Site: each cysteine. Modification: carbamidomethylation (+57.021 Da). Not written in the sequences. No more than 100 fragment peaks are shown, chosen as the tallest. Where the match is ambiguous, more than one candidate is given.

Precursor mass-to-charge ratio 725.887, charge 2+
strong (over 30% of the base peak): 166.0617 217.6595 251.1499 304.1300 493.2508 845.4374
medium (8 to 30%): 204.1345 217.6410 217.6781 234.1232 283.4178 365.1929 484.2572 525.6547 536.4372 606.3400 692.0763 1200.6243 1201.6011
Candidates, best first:
1) IHNQIPQITSDGK: 0.90
Monoisotopic mass: 1449.7576 Da
Intensity explained: 49%
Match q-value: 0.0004
Protein: ATP-dependent RNA helicase DDX1 (DDX1, Q0IIK5)
Organism: Bos taurus
Residues whose order the peaks leave open: I1-H2, P6-D11, G12-K13
Fragment ions: y(2) 204.1345, b(2) 251.1499, b(3) 365.1929, b(4) 493.2508, b(5) 606.3400, y(8) 845.4374, y(11) 1200.6243

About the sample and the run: Biological source: Bos taurus. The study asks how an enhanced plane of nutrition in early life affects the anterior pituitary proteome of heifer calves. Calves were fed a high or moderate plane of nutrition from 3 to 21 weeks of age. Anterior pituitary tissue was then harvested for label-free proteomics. Proteins were subjected to digestion with trypsin. Measured on Q Exactive HF (HCD).